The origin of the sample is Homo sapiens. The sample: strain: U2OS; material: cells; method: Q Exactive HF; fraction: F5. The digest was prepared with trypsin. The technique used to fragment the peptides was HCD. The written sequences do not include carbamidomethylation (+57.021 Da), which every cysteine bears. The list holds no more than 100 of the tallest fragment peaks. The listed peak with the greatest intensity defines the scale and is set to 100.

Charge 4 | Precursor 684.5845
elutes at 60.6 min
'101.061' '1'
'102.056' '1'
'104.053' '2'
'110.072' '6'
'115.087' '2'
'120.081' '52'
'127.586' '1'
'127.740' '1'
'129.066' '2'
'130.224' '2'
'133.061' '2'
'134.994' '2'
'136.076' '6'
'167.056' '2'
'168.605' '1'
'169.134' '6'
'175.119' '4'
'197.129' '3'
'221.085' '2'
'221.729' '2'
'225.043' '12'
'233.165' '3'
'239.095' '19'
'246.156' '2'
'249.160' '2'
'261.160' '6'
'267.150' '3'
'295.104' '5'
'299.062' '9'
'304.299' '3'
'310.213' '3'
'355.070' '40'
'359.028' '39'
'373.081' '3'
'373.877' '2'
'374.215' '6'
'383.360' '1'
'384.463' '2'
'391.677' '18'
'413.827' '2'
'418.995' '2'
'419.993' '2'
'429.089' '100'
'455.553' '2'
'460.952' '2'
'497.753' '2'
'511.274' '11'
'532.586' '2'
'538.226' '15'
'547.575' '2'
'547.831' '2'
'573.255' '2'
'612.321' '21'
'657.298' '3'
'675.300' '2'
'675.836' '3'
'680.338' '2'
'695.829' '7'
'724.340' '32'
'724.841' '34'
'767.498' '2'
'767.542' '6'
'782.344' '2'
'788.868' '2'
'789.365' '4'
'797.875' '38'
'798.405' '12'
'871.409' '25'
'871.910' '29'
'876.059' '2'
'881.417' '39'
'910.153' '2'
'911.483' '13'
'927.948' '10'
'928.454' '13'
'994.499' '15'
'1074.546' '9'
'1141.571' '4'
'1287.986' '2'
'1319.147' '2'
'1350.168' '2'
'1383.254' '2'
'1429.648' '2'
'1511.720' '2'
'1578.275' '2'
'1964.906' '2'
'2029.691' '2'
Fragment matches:
175.12  y1+
246.16  y2+
374.22  y3+
511.27  y4+
612.32  y5+
798.41  y6+
911.48  y7+
1074.55  y8+
695.83  y11++
724.34  y12++
797.88  y13++
871.41  y14++
927.95  y15++
538.23  b5+
782.34  b7+
391.68  b7++
881.42  b8+
994.50  b9+
497.75  b9++
1141.57  b10+
788.87  y13-H2O++
789.37  y13-NH3++
169.13  internal PV-CO
197.13  internal PV
233.17  internal LF-CO
261.16  internal LF
310.21  internal PVL
102.06  E immonium
110.07  H immonium
120.08  F immonium
136.08  Y immonium
724.84  y12++ isotope
871.91  y14++ isotope
928.45  y15++ isotope
Possible peptides:
- HDVGEFPVLFFGSNDYLWTHQAR (0.99)
Modifications: none
Formula: C128H175N33O35
Share of listed intensity explained: 59%
Bond coverage: 15 of 22
Species: Homo sapiens